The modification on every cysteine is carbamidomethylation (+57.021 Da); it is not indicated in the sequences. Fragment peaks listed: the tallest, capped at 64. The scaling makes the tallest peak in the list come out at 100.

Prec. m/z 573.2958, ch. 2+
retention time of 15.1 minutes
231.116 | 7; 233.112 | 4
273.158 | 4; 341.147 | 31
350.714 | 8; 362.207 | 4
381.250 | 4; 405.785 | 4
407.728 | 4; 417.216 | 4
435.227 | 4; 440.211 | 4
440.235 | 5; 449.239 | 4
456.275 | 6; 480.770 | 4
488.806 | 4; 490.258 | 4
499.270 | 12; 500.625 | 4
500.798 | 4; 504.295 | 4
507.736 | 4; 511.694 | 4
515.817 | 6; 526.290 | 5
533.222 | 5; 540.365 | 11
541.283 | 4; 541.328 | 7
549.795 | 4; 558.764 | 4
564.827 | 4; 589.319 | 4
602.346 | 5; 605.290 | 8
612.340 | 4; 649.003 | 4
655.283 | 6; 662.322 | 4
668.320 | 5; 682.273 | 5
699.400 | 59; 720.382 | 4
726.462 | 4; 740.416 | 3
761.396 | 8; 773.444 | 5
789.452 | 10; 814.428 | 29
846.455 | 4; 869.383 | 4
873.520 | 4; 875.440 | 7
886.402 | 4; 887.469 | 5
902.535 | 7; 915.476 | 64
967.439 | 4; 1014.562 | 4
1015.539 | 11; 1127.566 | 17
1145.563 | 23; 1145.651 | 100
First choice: MVTDPENVLK 0.99
PTMs: none
Formula: C49H84N12O17S
Calculated mass: 1144.5798 Da
Peak assignments: 231.116 b(2), 341.147 int(PEN), 440.211 int(PENV), 449.239 y(8)-H2O²⁺, 456.275 y(4)-NH3, 499.270 y(9)-NH3²⁺, 602.346 y(5), 655.283 b(6)-H2O, 699.400 y(6), 814.428 y(7), 886.402 b(8), 915.476 y(8)

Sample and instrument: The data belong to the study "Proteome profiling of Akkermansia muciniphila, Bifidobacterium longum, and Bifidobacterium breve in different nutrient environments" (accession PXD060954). The sample was obtained from Akkermansia muciniphila ATCC BAA-835. Recorded for this sample: strain: ATCC BAA-835; treatment: monoculture; medium: BHI base medium; material: cell pellet; time: 24 h. The proteins had been digested by trypsin. The spectra were recorded on timsTOF Pro.